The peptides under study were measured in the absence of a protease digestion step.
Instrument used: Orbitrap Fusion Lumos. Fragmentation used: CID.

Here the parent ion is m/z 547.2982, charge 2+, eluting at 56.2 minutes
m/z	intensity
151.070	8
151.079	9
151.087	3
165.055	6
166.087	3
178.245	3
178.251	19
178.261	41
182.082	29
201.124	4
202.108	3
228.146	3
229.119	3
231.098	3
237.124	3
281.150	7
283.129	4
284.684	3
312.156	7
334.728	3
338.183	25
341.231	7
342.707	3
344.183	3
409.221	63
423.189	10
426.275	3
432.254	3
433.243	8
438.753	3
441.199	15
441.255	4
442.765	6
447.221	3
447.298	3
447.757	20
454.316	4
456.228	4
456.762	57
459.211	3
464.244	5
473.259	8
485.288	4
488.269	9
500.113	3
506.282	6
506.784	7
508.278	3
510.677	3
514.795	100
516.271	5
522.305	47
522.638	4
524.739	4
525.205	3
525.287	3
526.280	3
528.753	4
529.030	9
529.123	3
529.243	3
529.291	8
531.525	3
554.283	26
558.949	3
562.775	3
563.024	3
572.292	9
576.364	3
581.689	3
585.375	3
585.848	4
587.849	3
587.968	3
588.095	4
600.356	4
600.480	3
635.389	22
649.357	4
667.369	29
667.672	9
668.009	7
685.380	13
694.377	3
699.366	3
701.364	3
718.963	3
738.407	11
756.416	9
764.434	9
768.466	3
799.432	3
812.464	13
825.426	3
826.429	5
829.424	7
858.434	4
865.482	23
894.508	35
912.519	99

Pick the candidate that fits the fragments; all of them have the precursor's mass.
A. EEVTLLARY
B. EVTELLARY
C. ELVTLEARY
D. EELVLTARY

Candidate B: EVTELLARY. Matches among the b and y ions: 11 for A, 15 for B, 7 for C and 7 for D.

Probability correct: 0.99
Labelled peaks:
- 182.082: y1
- 201.124: a2
- 228.146: int. AR
- 229.119: b2
- 231.098: int. TE
- 312.156: b3-H2O
- 338.183: y2
- 341.231: int. LAR
- 344.183: int. TEL
- 409.221: y3
- 433.243: y7^2+
- 441.199: b4-H2O
- 447.757: b8-H2O^2+
- 454.316: int. LLAR
- 456.762: b8^2+
- 459.211: b4
- 522.305: y4
- 554.283: b5-H2O
- 572.292: b5
- 635.389: y5
- 667.369: b6-H2O
- 685.380: b6
- 738.407: b7-H2O
- 756.416: b7
- 764.434: y6
- 865.482: y7
- 894.508: b8-H2O
- 912.519: b8